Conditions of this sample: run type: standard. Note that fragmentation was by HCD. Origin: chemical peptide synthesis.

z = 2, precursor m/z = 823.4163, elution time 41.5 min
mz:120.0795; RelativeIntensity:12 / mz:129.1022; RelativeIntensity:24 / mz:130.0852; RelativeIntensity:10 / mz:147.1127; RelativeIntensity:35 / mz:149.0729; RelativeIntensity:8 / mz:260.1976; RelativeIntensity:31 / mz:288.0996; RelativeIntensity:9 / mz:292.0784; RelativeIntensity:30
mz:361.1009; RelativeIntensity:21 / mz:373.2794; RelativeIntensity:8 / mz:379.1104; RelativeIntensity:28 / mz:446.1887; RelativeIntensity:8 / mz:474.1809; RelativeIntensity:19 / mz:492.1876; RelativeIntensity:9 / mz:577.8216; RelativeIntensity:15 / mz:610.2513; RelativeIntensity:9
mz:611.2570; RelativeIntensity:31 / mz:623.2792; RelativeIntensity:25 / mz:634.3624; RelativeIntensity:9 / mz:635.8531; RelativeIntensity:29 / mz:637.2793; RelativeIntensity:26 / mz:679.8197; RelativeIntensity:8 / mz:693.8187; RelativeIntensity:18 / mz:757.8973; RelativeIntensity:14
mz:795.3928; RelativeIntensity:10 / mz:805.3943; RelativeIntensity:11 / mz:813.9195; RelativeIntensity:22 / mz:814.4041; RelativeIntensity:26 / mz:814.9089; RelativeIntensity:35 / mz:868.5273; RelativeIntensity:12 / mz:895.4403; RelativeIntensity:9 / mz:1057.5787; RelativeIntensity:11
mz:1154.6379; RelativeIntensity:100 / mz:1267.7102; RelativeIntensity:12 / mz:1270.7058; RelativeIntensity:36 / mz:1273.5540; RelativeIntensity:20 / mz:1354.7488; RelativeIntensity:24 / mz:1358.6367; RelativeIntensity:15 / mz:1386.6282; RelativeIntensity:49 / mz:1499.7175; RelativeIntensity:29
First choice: MC(cam)SLPMARYYIIK
Match probability: 99%
Explained intensity: 72%; Observed mass: 1644.818 Da
Annotated peaks: 129.1022 [y1-H2O], 130.0852 [y1-NH3], 147.1127 [y1], 260.1976 [y2], 292.0784 [b2], 361.1009 [b3-H2O], 373.2794 [y3], 379.1104 [b3], 474.1809 [b4-H2O], 492.1876 [b4], 577.8216 [y9 2+], 634.3624 [y10 2+], 637.2793 [b10 2+], 693.8187 [b11 2+], 757.8973 [y12 2+], 814.4041 [p-H2O 2+], 814.9089 [p-NH3 2+], 1057.5787 [y8], 1154.6379 [y9], 1267.7102 [y10], 1273.5540 [b10], 1354.7488 [y11], 1358.6367 [a11], 1386.6282 [b11], 1499.7175 [b12]